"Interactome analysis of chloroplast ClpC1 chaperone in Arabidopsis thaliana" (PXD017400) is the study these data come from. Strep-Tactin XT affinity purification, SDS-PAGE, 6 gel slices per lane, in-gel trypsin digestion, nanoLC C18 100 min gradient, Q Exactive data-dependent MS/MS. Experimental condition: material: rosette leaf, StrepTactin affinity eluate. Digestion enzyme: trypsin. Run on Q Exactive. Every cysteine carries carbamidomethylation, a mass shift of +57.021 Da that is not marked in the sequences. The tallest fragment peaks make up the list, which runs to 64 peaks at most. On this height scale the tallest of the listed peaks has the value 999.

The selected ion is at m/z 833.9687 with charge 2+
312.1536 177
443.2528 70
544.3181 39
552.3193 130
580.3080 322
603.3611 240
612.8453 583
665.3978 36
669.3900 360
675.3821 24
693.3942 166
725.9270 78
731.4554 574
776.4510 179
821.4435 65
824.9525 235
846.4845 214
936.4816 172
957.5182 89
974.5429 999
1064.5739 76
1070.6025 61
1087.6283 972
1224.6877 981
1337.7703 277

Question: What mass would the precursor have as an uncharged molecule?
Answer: The neutral mass is 1665.923 Da, from (m/z − 1.00728) × 2.

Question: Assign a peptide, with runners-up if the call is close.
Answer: DTILHIQDKPALFR
Estimated confidence: secure
Could also be: nothing close

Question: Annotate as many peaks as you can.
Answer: 974.54 [y8]; 1224.69 [y10]; 1087.63 [y9]; 612.85 [y10^2]; 731.46 [y6]; 669.39 [y11^2]; 580.31 [b5]; 1337.77 [y11]; 603.36 [y5]; 846.48 [y7]; 776.45 [y13^2]; 312.15 [b3-H2O]; 936.48 [b8]; 693.39 [b6]; 957.52 [y8-NH3]; 725.93 [y12^2]; 1064.57 [b9]; 443.25 [b4]; 821.44 [b7]; 1070.60 [y9-NH3]; 544.32 [y9^2]; 665.40 [a6]; 675.38 [b6-H2O]